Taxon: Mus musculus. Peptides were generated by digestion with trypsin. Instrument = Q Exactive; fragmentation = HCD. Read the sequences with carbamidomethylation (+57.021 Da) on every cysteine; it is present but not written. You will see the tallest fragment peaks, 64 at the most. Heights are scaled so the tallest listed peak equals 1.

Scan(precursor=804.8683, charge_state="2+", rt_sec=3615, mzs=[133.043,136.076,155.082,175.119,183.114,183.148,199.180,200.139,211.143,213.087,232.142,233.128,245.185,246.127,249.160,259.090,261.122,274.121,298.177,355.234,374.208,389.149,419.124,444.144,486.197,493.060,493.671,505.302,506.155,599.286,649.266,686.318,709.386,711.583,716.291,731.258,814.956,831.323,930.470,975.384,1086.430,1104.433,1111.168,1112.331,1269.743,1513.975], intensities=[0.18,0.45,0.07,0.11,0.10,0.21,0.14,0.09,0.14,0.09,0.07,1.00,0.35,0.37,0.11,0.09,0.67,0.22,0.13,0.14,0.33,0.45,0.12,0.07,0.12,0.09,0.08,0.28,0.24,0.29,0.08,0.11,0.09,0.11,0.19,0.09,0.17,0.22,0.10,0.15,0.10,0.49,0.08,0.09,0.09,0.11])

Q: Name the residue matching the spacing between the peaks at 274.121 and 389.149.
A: The spacing comes out at 115.028. That corresponds to aspartate (D), residue mass 115.027.

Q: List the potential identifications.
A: CIDPISCEEPYLL 0.99

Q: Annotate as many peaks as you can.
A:
b_9 1104.433
b_3 389.149
Imm-Y 136.076
a_2 246.127
y_2 245.185
int PYL 374.208
b_5 599.286
y_4 505.302
int SCEE 506.155
b_2 274.121
int PISCEE 716.291
a_1 133.043
b_8 975.384
int PIS 298.177
b_4 486.197
int CEE 419.124
b_6 686.318
b_9-H2O 1086.430

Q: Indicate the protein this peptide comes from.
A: Fibulin-5 (Fbln5, Q9WVH9), residues 314 to 326.

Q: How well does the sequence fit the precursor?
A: The computed m/z is 804.8678; the error is therefore +0.6 ppm.

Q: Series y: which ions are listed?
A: y2 and y4.

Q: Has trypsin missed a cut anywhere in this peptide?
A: Count: 0.